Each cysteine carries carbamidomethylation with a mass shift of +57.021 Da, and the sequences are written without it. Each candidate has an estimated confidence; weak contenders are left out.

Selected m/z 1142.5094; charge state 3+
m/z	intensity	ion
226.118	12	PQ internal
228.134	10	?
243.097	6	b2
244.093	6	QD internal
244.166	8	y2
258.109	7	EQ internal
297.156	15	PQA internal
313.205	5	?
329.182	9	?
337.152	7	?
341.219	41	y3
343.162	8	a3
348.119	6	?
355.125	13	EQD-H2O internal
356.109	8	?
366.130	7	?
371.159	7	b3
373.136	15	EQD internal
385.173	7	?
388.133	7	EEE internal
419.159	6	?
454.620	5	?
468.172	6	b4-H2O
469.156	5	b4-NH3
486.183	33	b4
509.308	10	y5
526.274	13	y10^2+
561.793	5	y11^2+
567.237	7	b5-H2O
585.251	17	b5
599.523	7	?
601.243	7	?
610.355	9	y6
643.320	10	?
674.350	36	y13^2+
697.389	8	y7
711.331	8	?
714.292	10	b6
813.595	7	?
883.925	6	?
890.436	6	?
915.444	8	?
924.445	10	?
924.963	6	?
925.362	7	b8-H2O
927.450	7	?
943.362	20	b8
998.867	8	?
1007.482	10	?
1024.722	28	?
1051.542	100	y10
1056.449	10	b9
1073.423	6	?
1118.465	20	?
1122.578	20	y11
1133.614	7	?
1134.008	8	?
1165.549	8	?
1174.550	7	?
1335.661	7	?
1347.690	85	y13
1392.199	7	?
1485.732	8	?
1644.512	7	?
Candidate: [Acetyl]-AEQDVENDLLDYDEEEEPQAPQESTPAPPK
Est. probability: 0.99
Modifications: acetylation on the N-terminus
Molecular formula: C145H217N35O61
Theoretical neutral mass: 3424.4954 Da
Precursor error: +3.2 ppm
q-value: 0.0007
Protein match: ATP-dependent RNA helicase DDX39A (DDX39A, O00148)
Taxon: Homo sapiens
Precursor neutral mass: 3424.506 Da

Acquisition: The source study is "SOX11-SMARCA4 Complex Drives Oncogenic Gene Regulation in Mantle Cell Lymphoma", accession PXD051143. Derived from Homo sapiens. Conditions of this sample: strain: JVM2; material: nuclear protein extract; genotype: BioID2 only (control); treatment: doxycycline 0.1 ug/mL and biotin 50 uM; time: 24 h; extract: streptavidin pull-down of biotinylated proteins. Proteins were subjected to digestion with trypsin. Mass spectrometer: Orbitrap Fusion Lumos. Fragmentation method: HCD.